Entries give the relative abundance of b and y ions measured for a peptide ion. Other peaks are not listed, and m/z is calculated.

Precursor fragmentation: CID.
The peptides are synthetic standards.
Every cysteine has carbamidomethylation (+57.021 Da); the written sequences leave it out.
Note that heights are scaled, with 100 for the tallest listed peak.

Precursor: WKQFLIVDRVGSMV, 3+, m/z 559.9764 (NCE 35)
222.124:1 "b3 2+"
249.127:3 "y2"
315.182:1 "b2"
324.679:1 "y6 2+"
336.159:3 "y3"
352.200:5 "b5 2+"
382.192:1 "y7 2+"
393.180:3 "y4"
408.742:11 "b6 2+"
431.726:11 "y8 2+"
443.240:29 "b3"
458.276:10 "b7 2+"
488.268:14 "y9 2+"
492.249:16 "y5"
515.790:14 "b8 2+"
544.810:11 "y10 2+"
590.309:4 "b4"
593.840:11 "b9 2+"
618.344:1 "y11 2+"
643.374:12 "b10 2+"
648.350:3 "y6"
671.885:36 "b11 2+"
682.374:1 "y12 2+"
703.393:12 "b5"
715.401:33 "b12 2+"
746.421:3 "y13 2+"
763.377:18 "y7"
780.921:100 "b13 2+"
816.477:11 "b6"
862.445:17 "y8"
915.545:1 "b7"
975.529:3 "y9"
1030.572:1 "b8"

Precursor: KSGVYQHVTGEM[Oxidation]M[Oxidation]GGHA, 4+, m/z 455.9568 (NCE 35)
171.082:1 "y4 2+"
216.134:1 "b2"
227.114:3 "y2"
244.600:12 "y5 2+"
267.473:1 "b7 3+"
268.147:1 "b5 2+"
273.156:1 "b3"
284.135:6 "y3"
300.496:1 "b8 3+"
318.117:35 "y6 2+"
332.177:1 "b6 2+"
334.179:5 "b9 3+"
341.157:57 "y4"
353.186:1 "b10 3+"
372.224:2 "b4"
382.639:3 "y7 2+"
400.706:6 "b7 2+"
411.149:5 "y8 2+"
429.513:4 "y12 3+"
445.212:100 "b12 3+"
450.240:3 "b8 2+"
461.673:1 "y9 2+"
483.868:1 "y13 3+"
488.192:68 "y5"
500.764:21 "b9 2+"
511.208:4 "y10 2+"
513.231:7 "b14 3+"
516.891:3 "y14 3+"
529.275:14 "b10 2+"
532.238:13 "b15 3+"
535.287:2 "b5"
564.908:18 "y16 3+"
577.924:5 "b16 3+"
579.737:4 "y11 2+"
593.796:90 "b11 2+"
635.228:4 "y6"
643.766:1 "y12 2+"
663.346:2 "b6"
667.314:62 "b12 2+"
725.298:3 "y13 2+"
764.270:1 "y7"
769.342:1 "b14 2+"
774.832:1 "y14 2+"
800.405:1 "b7"
803.343:1 "y15 2+"
821.292:1 "y8"
899.473:1 "b8"
922.339:1 "y9"
1000.521:1 "b9"
1057.542:1 "b10"
1186.585:1 "b11"

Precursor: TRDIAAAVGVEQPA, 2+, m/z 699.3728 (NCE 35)
258.156:9 "b2"
315.166:17 "y3"
350.193:1 "b7 2+"
373.183:2 "b3"
428.238:6 "b9 2+"
444.209:10 "y4"
477.772:6 "b10 2+"
486.267:9 "b4"
542.293:12 "b11 2+"
543.277:10 "y5"
557.304:17 "b5"
600.299:52 "y6"
606.323:35 "b12 2+"
628.341:58 "b6"
648.849:4 "y13 2+"
654.849:75 "b13 2+"
770.404:17 "y8"
798.447:100 "b8"
841.441:9 "y9"
855.468:9 "b9"
912.479:6 "y10"
954.537:57 "b10"
1025.563:5 "y11"
1083.579:24 "b11"
1140.589:2 "y12"
1211.638:100 "b12"

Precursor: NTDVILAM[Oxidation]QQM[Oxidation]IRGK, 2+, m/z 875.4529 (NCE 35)
331.125:22 "b3"
360.235:20 "y3"
430.193:33 "b4"
438.740:4 "y7 2+"
473.319:23 "y4"
512.257:6 "y8 2+"
543.277:36 "b5"
604.318:23 "y10 2+"
620.355:24 "y5"
656.361:25 "b6"
660.860:30 "y11 2+"
710.394:100 "y12 2+"
727.398:22 "b7"
748.413:33 "y6"
767.908:29 "y13 2+"
773.889:33 "b13 2+"
802.400:44 "b14 2+"
818.431:35 "y14 2+"
1002.492:10 "b9"
1023.507:51 "y8"
1094.545:89 "y9"
1130.551:15 "b10"
1207.629:81 "y10"
1277.586:9 "b11"
1320.713:20 "y11"
1390.671:10 "b12"
1419.781:2 "y12"
1534.808:2 "y13"
1546.772:6 "b13"
1603.793:6 "b14"
1635.856:2 "y14"